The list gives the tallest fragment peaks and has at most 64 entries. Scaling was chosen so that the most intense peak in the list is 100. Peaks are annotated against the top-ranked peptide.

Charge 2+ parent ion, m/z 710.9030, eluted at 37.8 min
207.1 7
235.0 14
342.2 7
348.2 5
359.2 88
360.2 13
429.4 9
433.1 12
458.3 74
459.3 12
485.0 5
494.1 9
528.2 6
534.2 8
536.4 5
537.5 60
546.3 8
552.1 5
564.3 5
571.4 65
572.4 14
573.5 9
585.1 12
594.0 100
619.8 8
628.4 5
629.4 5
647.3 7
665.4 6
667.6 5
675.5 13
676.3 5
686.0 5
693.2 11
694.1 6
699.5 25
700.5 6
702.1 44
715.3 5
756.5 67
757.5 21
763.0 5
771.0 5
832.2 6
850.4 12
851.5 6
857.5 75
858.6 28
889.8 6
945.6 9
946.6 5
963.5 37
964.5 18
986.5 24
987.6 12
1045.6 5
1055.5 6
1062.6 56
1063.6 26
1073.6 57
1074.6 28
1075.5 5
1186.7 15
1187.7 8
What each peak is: {"y3": 359.2, "y4": 458.3, "y5": 571.4, "y6": 699.5, "y7": 756.5, "y8": 857.5, "y8++": 429.4, "y9": 986.5, "y9++": 494.1, "y10": 1073.6, "y10++": 537.5, "y11": 1186.7, "y11++": 594.0, "y12++": 675.5, "b2": 235.0, "b3": 348.2, "b5": 564.3, "b6": 665.4, "b8": 850.4, "b9": 963.5, "b10": 1062.6, "y3-NH3": 342.2, "y10-H2O": 1055.5, "y11-H2O++": 585.1, "b5-H2O": 546.3, "b6-H2O": 647.3, "b9-H2O": 945.6, "b10-NH3": 1045.6, "a2": 207.1, "parent-H2O++": 702.1, "y3 isotope": 360.2, "y4 isotope": 459.3, "y5 isotope": 572.4, "y6 isotope": 700.5, "y7 isotope": 757.5, "b8 isotope": 851.5, "y8 isotope": 858.6, "b9 isotope": 964.5, "y9 isotope": 987.6, "b10 isotope": 1063.6, "y10 isotope": 1074.6, "y11 isotope": 1187.7}
Best match: AYISETGKIVPSR (very strong, 99%)
Calculated mass: 1419.7722 Da
Error: +13.6 ppm
Observed mass: 1419.791 Da
Residues whose order the peaks leave open: P11-R13

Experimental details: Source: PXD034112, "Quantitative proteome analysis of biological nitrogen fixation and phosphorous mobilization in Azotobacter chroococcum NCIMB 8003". Conditions of this sample: organism: Azotobacter chroococcum; strain: NCIMB 8003; material: cells. Protein cleavage by trypsin. Spectra were recorded on Orbitrap Fusion using CID fragmentation. MS2 resolution: low (0.5 m/z tolerance).